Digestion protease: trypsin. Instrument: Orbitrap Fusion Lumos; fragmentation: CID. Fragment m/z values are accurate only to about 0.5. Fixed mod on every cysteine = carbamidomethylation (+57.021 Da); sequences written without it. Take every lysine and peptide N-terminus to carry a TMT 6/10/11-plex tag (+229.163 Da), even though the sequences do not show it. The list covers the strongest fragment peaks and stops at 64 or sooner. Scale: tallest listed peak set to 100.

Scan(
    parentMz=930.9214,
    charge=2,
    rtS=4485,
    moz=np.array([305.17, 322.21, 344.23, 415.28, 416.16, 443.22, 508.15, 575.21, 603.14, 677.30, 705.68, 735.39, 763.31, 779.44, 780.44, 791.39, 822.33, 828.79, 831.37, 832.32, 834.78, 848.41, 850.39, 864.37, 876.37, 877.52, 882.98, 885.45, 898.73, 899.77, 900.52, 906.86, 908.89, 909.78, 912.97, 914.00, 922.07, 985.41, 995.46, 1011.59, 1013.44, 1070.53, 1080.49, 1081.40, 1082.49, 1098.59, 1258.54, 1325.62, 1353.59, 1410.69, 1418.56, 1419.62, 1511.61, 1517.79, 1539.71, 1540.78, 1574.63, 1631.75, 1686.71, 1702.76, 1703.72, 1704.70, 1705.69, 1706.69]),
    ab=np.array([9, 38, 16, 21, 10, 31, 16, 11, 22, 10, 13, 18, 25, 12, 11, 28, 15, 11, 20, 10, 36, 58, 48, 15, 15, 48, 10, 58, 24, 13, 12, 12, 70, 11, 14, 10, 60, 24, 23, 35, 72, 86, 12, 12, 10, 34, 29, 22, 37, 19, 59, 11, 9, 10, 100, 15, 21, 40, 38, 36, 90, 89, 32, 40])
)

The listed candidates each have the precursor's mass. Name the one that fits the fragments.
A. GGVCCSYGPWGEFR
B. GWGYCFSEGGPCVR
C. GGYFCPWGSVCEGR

Chosen: A (GGVCCSYGPWGEFR).

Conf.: secure
Peak labels: y2-NH3 = 305.17, y2 = 322.21, b2 = 344.23, a3 = 415.28, b3 = 443.22, y4 = 508.15, y5-NH3 = 677.30, a5 = 735.39, b5 = 763.31, y6 = 791.39, a6 = 822.33, y7-NH3 = 831.37, y7 = 848.41, b6 = 850.39, prec-H2O(2+) = 922.07, a7 = 985.41, b7-H2O = 995.46, y8 = 1011.59, b7 = 1013.44, b8 = 1070.53, y9-H2O = 1080.49, y9-NH3 = 1081.40, y9-NH3 isotope = 1082.49, y9 = 1098.59, y10 = 1258.54, a10 = 1325.62, b10 = 1353.59, b11 = 1410.69, y11 = 1418.56, y11 isotope = 1419.62, b12 = 1539.71, b12 isotope = 1540.78, y13 = 1574.63, b13 = 1686.71